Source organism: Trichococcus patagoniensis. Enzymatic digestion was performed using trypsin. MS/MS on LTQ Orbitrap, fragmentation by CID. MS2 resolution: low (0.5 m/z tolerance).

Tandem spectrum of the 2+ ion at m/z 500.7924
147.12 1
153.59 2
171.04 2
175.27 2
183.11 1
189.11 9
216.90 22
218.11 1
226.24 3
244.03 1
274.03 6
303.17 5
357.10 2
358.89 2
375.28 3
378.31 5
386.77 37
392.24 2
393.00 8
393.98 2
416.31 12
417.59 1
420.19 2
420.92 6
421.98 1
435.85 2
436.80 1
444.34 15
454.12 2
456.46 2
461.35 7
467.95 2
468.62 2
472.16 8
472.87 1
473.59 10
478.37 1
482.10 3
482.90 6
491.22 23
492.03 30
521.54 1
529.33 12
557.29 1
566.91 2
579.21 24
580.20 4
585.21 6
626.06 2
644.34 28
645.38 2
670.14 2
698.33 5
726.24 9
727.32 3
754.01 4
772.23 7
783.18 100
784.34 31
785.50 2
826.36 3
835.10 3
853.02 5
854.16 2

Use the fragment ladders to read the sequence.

Neutral precursor mass: 999.570 Da, from m/z 500.7924 at charge 2+.

y ladder, read from the C-terminal end, beginning with water plus a proton (19.018):
y1 175.27: +156.25 = R
y2 303.17: +127.90 = K/Q
y3 416.31: +113.14 = L/I
y4 529.33: +113.02 = L/I
y5 644.34: +115.01 = D
Subtract the last y ion from the whole peptide (MH+): 356.24 = a gap, not read here

Beginning at a proton (1.007), read the b ions from the N-terminus:
b(n) 357.10: +356.09 = a gap, not read here
b(n) 472.16: +115.06 = D
b(n) 585.21: +113.05 = L/I
b(n) 698.33: +113.12 = L/I
b(n) 826.36: +128.03 = K/Q
From: last b ion; to: whole peptide (MH+ - H2O); difference: 156.21 = R

Reading, N- to C-terminus: [gap 356.09]DLL(K/Q)R (unresolved stretches are given as masses). Any L could be I.

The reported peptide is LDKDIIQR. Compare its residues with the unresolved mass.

356.09: LDK, 356.206 by calculation
Peptide mass: 999.571 Da (calculated).

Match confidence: 99%
Peak identities: 175.27 = y1, 303.17 = y2, 357.10 = b3, 386.77 = y6++, 416.31 = y3, 444.34 = y7++, 472.16 = b4, 492.03 = p-H2O++, 529.33 = y4, 585.21 = b5, 644.34 = y5, 645.38 = y5 isotope, 698.33 = b6, 826.36 = b7